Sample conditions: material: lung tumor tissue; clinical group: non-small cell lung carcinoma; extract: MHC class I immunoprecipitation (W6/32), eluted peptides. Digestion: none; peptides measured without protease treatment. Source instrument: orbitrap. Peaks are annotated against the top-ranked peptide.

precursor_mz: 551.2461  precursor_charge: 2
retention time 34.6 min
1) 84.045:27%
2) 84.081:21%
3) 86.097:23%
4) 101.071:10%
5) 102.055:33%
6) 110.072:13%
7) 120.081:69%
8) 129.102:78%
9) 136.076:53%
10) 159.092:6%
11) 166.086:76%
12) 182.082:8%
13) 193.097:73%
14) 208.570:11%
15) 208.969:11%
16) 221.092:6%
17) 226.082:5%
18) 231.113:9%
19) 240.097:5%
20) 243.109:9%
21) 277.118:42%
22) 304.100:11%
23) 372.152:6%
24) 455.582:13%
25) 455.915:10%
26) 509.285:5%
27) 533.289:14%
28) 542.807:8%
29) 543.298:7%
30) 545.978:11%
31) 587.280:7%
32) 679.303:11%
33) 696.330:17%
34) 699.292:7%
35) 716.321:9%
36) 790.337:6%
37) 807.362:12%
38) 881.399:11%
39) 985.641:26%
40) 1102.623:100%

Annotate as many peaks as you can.
166.09 y1, 881.40 y7, 221.09 b2, 679.30 b6, 807.36 b7, 277.12 y2-H2O, 790.34 b7-NH3, 193.10 a2, 243.11 internal NQ, 372.15 internal ENQ, 84.05 Imm-E-H2O, 84.08 Imm-K-NH3, 101.07 Imm-Q, 102.06 Imm-E, 120.08 Imm-F, 136.08 Imm-Y

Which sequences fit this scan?
- GYKSENQEF | high

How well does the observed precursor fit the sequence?
Expected m/z 551.2460; deviation +0.2 ppm.

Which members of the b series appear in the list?
b2, b6 and b7.

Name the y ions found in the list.
y1 and y7.

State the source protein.
Heterogeneous nuclear ribonucleoprotein Q (SYNCRIP, O60506), residues 605 to 613.